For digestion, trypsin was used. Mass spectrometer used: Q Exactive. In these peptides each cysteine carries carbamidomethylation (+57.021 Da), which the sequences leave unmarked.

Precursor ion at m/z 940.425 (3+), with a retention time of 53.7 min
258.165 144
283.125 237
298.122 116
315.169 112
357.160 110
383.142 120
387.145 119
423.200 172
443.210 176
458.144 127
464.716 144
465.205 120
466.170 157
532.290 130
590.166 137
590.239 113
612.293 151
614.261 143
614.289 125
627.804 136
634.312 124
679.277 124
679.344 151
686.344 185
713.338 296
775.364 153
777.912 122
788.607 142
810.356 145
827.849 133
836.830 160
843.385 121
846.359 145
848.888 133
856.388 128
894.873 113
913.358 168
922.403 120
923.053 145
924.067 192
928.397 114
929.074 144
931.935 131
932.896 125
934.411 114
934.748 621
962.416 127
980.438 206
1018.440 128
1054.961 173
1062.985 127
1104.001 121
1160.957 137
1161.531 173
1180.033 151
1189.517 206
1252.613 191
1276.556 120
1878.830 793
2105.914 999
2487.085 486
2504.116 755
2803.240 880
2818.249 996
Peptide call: not identified